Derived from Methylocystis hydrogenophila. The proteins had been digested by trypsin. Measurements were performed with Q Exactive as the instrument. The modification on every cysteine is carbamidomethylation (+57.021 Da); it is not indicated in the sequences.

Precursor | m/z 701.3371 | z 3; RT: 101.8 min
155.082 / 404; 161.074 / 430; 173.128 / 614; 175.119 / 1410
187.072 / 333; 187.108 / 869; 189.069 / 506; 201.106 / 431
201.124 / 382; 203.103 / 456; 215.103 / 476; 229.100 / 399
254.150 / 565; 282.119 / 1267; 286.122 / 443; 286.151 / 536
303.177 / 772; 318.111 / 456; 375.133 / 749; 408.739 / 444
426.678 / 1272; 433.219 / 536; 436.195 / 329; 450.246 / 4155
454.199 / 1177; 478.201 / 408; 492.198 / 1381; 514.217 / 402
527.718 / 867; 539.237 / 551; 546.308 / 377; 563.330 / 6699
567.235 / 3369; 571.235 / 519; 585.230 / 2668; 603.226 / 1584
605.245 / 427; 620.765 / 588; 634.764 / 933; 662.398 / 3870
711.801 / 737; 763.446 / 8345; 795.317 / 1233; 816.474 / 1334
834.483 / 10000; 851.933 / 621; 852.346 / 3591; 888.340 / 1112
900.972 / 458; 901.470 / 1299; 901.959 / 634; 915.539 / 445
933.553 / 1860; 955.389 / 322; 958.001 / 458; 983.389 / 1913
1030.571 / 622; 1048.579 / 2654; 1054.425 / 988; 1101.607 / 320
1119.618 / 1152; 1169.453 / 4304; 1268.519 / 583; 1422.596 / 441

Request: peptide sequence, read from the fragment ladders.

Precursor neutral mass is 2100.989 Da (m/z 701.3371, charge state 3+).

y series from the C-terminal end, starting value H2O + H+ (19.018):
y1 175.119: +156.101 = R
y2 303.177: +128.058 = Q
y3 450.246: +147.069 = F
y4 563.330: +113.084 = L/I
y5 662.398: +99.068 = V
y6 763.446: +101.048 = T
y7 834.483: +71.037 = A
y8 933.553: +99.070 = V
y9 1048.579: +115.026 = D
y10 1119.618: +71.039 = A
From the final y ion to the full peptide (MH+): 982.38 = residues left unassigned

b series, read from the N-terminus, beginning at a proton (1.007):
b ion 282.119: +281.112 = residues left unassigned
b ion 436.195: +154.076 = a gap consistent with G + P
b ion 567.235: +131.040 = M
b ion 852.346: +285.111 = residues left unassigned
b ion 983.389: +131.043 = M
b ion 1054.425: +71.036 = A
b ion 1169.453: +115.028 = D
b ion 1268.519: +99.066 = V

These singly charged ions give only part of the sequence: [281.112][154.076]M[285.111]MADVATVLFQR. L is written for L/I.

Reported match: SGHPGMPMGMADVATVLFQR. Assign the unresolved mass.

281.112: SGH, 281.112 by calculation
154.076: PG, 154.074 by calculation
285.111: PMG, 285.115 by calculation
Total: 2100.991 Da calculated, 2100.989 Da from the precursor.

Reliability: secure, 99%
Ion assignments: {"y1 +R": 175.119, "y2 +Q": 303.177, "y3 +F": 450.246, "y4 +L": 563.330, "y5 +V": 662.398, "y6 +T": 763.446, "y7 +A": 834.483, "y8 +V": 933.553, "y9 +D": 1048.579, "y10 +A": 1119.618, "b3 +SGH": 282.119, "b5 +PG": 436.195, "b6 +M": 567.235, "b9 +PMG": 852.346, "b9++": 426.678, "b10 +M": 983.389, "b10++": 492.198, "b11 +A": 1054.425, "b11++": 527.718, "b12 +D": 1169.453, "b12++": 585.230, "b13 +V": 1268.519, "b13++": 634.764, "y2-NH3": 286.151, "y3-NH3": 433.219, "y4-NH3": 546.308, "y7-H2O": 816.474, "y7-H2O++": 408.739, "y8-H2O": 915.539, "y9-H2O": 1030.571, "y10-H2O": 1101.607, "b15-H2O": 1422.596, "b15-H2O++": 711.801, "a6": 539.237, "a10": 955.389, "PG internal": 155.082, "GM-CO internal": 161.074, "TV-CO internal": 173.128, "AD internal": 187.072, "DV-CO internal": 187.108, "GM internal": 189.069, "MP-CO internal": 201.106, "TV internal": 201.124, "DV internal": 215.103, "MP internal": 229.100, "PGM internal": 286.122, "MAD internal": 318.111, "GMAD internal": 375.133, "PGMPM internal": 514.217, "PGMPMG internal": 571.235, "PMGMAD internal": 603.226}